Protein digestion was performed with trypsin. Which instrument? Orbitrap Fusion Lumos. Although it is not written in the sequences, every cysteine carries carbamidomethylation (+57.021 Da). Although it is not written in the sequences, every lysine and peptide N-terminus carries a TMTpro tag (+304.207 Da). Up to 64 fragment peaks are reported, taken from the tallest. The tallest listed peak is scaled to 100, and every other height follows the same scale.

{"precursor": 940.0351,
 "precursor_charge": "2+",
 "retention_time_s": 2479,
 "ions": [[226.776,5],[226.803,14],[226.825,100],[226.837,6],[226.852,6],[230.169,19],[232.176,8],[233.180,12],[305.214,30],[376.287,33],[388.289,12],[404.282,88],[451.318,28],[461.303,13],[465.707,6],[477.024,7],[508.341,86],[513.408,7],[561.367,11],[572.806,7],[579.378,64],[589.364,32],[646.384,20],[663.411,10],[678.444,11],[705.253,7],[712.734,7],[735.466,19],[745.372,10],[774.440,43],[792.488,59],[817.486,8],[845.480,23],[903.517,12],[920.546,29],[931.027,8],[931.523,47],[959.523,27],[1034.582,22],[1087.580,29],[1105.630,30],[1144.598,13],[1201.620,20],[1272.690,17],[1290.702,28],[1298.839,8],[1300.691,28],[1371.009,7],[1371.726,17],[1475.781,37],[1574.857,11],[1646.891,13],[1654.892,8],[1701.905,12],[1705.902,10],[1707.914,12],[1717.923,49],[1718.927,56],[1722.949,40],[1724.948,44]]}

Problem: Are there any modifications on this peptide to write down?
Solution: No, none to report.

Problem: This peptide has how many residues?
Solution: Residue count: 14.

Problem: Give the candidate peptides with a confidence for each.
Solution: VGQGQANQGGVAGK (prob. 99%)

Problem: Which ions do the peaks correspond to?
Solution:
- 404.28: b1+
- 508.34: y2+
- 579.38: y3+
- 792.49: y6+
- 931.52: precursor-NH3++
- 774.44: b5+
- 1475.78: y13+
- 376.29: a1+
- 589.36: b3+
- 1105.63: y9+
- 305.21: tag ion
- 920.55: y7+
- 1087.58: b8+
- 1300.69: b11+
- 451.32: y1+
- 1290.70: y11+
- 959.52: b7+
- 845.48: b6+
- 1034.58: y8+
- 1201.62: b10+
- 646.38: b4+
- 735.47: y5+
- 1371.73: b12+
- 1272.69: a11+
- 461.30: b2+
- 1144.60: b9+
- 903.52: y7-NH3+
- 561.37: a3+
- 678.44: y4+
- 817.49: a6+
- 931.03: precursor-H2O++

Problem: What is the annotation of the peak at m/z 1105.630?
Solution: The peak at m/z 1105.630 is assigned to y9+, which represents the last 9 residues (ANQGGVAGK), charge 1+.